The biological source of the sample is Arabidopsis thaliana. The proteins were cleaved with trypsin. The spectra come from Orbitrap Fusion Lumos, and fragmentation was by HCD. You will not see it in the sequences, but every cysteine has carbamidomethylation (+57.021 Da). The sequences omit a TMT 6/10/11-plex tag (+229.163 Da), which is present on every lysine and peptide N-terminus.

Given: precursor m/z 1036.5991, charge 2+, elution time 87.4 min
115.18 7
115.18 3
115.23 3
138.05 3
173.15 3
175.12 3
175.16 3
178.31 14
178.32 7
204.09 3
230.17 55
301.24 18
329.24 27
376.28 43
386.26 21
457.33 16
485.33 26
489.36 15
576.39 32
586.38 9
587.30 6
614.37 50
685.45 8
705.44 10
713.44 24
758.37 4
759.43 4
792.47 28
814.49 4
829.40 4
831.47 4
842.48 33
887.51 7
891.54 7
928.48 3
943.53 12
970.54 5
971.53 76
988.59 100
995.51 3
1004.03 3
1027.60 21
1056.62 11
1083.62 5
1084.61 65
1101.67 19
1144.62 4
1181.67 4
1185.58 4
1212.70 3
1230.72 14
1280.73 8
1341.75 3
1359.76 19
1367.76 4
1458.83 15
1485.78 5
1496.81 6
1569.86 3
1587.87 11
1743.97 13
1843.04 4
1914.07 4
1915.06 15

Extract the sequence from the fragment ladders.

A precursor at m/z 1036.5991 with charge 2+ means a neutral mass of 2071.184 Da.

y ladder (C-terminus first), start = water + proton (19.018):
y1 376.28: +357.26 = K(+229.16)
y2 489.36: +113.08 = L/I
y3 576.39: +87.03 = S
y4 705.44: +129.05 = E
y5 792.47: +87.03 = S
y6 891.54: +99.07 = V
y7 988.59: +97.05 = P
y8 1101.67: +113.08 = L/I
y9 1230.72: +129.05 = E
y10 1359.76: +129.04 = E
y11 1458.83: +99.07 = V
y12 1587.87: +129.04 = E
y 1743.97: +156.10 = a gap that may be R, or G + V (this step gives no order)
Remainder from the last y ion to MH+: 328.22 = V with the terminal +229.16

Take a proton (1.007) as the start and read the b series from the N-terminus:
b1 329.24: +328.23 = V with the terminal +229.16
b2 386.26: +57.02 = G
b3 485.33: +99.07 = V
b4 614.37: +129.04 = E
b5 713.44: +99.07 = V
b6 842.48: +129.04 = E
b7 971.53: +129.05 = E
b8 1084.61: +113.08 = L/I
b9 1181.67: +97.06 = P
b10 1280.73: +99.06 = V
b11 1367.76: +87.03 = S
b12 1496.81: +129.05 = E
Delta mass, final b ion to full peptide (MH+ minus water): 557.37 = residues left unassigned

Assigned peptide VGVEVEELPVSESLK, theoretical mass 2071.182 Da. The steps do not tell L from I, so the letters chosen there are not shown by the ladders.

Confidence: 0.99
Annotated peaks:
988.59 → y7
971.53 → b7
1084.61 → b8
230.17 → whole tag
614.37 → b4
376.28 → y1
842.48 → b6
576.39 → y3
792.47 → y5
329.24 → b1
485.33 → b3
713.44 → b5
1027.60 → prec-H2O^2
386.26 → b2
1101.67 → y8
1359.76 → y10
301.24 → a1
457.33 → a3
1458.83 → y11
489.36 → y2
1230.72 → y9
1743.97 → y14
943.53 → a7
1587.87 → y12
1056.62 → a8
705.44 → y4
586.38 → a4
685.45 → a5
1280.73 → b10
891.54 → y6
1496.81 → b12
814.49 → a6
1181.67 → b9
1367.76 → b11
1341.75 → y10-H2O
1569.86 → y12-H2O
1212.70 → y9-H2O
Probably mixed in: NQDGNAVAADSVWLLNR [z=2] - y1 175.12, b3 587.30, b5 758.37, b6 829.40, y7 887.51, b7 928.48, y10 1144.62, b10 1185.58, y14 1485.78